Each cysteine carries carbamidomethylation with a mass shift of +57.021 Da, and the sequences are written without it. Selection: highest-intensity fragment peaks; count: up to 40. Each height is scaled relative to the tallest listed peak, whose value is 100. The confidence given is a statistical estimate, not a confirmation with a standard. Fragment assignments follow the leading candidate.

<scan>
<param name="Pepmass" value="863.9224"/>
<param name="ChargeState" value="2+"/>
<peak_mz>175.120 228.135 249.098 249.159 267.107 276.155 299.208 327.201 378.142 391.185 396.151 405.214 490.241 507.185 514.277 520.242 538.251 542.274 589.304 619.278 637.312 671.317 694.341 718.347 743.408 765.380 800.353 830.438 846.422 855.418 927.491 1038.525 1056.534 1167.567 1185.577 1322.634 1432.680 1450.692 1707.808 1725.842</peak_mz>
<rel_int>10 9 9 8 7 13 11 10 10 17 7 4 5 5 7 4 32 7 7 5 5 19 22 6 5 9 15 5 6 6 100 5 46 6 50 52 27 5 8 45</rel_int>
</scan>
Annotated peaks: 175.120 is y1 +R, 743.408 is y7, 830.438 is y8 +S, 927.491 is y9 +P, 1056.534 is y10 +E, 1185.577 is y11 +E, 1322.634 is y12 +H, 1450.692 is y13 +Q, 405.214 is b3 +YLQ, 542.274 is b4 +H, 671.317 is b5 +E, 800.353 is b6 +E, 1038.525 is y10-H2O, 1167.567 is y11-H2O, 1432.680 is y13-H2O, 249.159 is a2, 514.277 is a4, 855.418 is precursor-NH3²⁺, 249.098 is HE-H2O internal, 267.107 is HE internal, 378.142 is HEE-H2O internal, 396.151 is HEE internal
Candidate peptides:
  YLQHEEPSGPVVTDR | 99%
Chemical formula: C75H115N21O26
Error: -1.1 ppm
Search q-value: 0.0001
Organism: Trichoplusia ni
Neutral mass: 1725.830 Da

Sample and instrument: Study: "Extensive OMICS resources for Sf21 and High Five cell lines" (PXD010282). The study covers Spodoptera frugiperda and Trichoplusia ni. The sample: strain: High Five; material: cells; extract: tryptic peptides, high pH reversed-phase prefractionated; method: MaxQuant Andromeda peak list, HCD FTMS. Digest: trypsin. Note that fragments of known charge are reported as if singly charged.